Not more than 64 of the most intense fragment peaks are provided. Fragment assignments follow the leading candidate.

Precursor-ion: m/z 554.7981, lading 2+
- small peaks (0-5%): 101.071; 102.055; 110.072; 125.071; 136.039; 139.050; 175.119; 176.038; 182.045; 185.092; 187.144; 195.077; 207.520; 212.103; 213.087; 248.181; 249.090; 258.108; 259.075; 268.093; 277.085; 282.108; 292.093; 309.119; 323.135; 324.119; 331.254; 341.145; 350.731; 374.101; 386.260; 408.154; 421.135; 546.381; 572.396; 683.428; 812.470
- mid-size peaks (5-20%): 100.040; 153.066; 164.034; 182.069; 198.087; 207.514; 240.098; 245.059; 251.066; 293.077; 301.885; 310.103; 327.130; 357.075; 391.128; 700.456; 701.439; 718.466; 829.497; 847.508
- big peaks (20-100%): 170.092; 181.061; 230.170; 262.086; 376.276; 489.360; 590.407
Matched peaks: 376.276 -> y1 +K(+229.16), 489.360 -> y2 +I, 590.407 -> y3 +T, 718.466 -> y4 +Q, 847.508 -> y5 +E, 262.086 -> b2 +NM(+15.99), 391.128 -> b3 +E, 572.396 -> y3-H2O, 700.456 -> y4-H2O, 701.439 -> y4-NH3, 350.731 -> y4-H2O^2+, 829.497 -> y5-H2O, 198.087 -> b2-CH4SO, 245.059 -> b2-NH3, 327.130 -> b3-CH4SO, 374.101 -> b3-NH3, 240.098 -> int(EQ-H2O), 249.090 -> int(M(+15.99)E-CO), 258.108 -> int(EQ), 259.075 -> int(M(+15.99)E-H2O), 277.085 -> int(M(+15.99)E), 101.071 -> immonium Q, 102.055 -> immonium E, 230.170 -> tag ion
Ranked matches:
1) NM(+15.99)EQTIK(+229.16) (0.99)
Modified residues: oxidation on M2 and a TMT 6/10/11-plex tag on K7; Molecular formula: C43[13C]4H82N11[15N]O16S; Calculated mass: 1107.5797 Da; Mass error: +1.8 ppm; Backbone bonds with an ion: 5 of 6; Measured neutral mass: 1107.582 Da; Stretches of unproven order: N1-M2

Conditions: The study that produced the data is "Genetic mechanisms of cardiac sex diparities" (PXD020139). Organism(s): Mus musculus. Sample details: material: heart; mixed conditions: sexes and strains or genotypes in one TMT set; fraction: 3. Protease for the digest: trypsin. Acquisition details: instrument Q Exactive HF, fragmentation HCD.